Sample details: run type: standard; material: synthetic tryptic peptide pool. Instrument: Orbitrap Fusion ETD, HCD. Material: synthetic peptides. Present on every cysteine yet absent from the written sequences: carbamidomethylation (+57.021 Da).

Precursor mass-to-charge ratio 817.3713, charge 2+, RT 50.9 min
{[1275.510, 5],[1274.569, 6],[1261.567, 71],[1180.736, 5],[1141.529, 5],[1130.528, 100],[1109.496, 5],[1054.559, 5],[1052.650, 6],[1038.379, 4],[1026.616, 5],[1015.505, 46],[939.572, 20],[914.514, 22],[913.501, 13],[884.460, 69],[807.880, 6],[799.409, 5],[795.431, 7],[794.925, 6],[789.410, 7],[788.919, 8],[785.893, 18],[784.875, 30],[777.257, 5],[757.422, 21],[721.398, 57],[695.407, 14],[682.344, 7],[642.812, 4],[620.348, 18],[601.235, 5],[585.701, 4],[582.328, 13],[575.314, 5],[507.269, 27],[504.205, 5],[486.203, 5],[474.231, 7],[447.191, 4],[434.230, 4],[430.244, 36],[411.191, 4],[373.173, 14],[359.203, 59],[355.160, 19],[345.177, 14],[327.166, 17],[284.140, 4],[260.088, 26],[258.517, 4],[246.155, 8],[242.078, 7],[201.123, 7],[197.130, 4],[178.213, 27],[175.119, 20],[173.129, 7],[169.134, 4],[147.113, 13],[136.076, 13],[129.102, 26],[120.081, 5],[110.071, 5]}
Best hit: GDSLMDMYTLNFAR, 0.99
Modified residues: none
Calculated monoisotopic mass: 1632.7276 Da
Error: +0.3 ppm
Intensity explained: 54%
Cleavages seen: 10 of 13
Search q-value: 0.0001
Precursor neutral mass: 1632.728 Da
Order not fixed by the main ion series: G1-S3, N11-F12
Assignments: imm F 120.081, imm Y 136.076, internal-SL-CO 173.129, y1 175.119, internal-SL 201.123, b3-H2O 242.078, y2 246.155, b3 260.088, a4 345.177, b4-H2O 355.160, b4 373.173, y7-NH3++ 434.230, internal-DSLM 447.191, b5-H2O 486.203, b5 504.205, y4 507.269, b6-H2O 601.235, y5 620.348, y6 721.398, y7 884.460, y8 1015.505, y9 1130.528, y10 1261.567